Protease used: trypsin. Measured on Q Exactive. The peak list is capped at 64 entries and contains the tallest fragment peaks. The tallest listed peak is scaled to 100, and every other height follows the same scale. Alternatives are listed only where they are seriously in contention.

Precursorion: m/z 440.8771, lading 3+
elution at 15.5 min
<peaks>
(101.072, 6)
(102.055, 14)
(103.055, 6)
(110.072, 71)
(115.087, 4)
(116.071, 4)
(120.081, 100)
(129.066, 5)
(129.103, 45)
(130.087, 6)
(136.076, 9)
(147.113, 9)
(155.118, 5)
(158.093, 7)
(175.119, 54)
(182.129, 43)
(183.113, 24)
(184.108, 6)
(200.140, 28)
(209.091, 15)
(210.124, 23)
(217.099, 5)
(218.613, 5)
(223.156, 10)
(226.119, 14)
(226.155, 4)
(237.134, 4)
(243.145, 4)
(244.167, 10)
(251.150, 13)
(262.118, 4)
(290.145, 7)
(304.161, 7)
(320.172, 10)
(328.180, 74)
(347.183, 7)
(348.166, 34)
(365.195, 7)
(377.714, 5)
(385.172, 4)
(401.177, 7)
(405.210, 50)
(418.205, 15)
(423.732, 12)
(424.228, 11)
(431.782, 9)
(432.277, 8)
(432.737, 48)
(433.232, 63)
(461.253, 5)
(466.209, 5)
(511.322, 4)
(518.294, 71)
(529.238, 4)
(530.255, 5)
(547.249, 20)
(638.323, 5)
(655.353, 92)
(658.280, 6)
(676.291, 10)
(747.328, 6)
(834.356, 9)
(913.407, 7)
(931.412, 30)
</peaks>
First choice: FNKPSAEEQDR, probability 99%
Mods: none | Calculated monoisotopic mass: 1319.6106 Da | Precursor mass error: -0.8 ppm | Share of listed intensity explained: 26% | Bonds covered: 9 of 10 | Stretches of unproven order: F1-N2
Ions assigned:
| m/z | ion |
|---|---|
| 120.081 | F immonium |
| 175.119 | y1 |
| 931.412 | y8 |
| 547.249 | y4 |
| 418.205 | y3 |
| 102.055 | E immonium |
| 676.291 | y5 |
| 834.356 | y7 |
| 290.145 | y2 |
| 401.177 | y3-NH3 |
| 158.093 | y1-NH3 |
| 913.407 | y8-H2O |
| 747.328 | y6 |
| 101.072 | Q immonium |
| 658.280 | y5-H2O |
| 466.209 | y8^2+ |
| 530.255 | y9^2+ |
| 529.238 | y4-H2O |
| 385.172 | internal PSAE |
| 262.118 | b2 |
Looks chimeric with: QVHLTER (2+), giving y2 304.161, b3 365.195, y3 405.210, y4 518.294, y5 655.353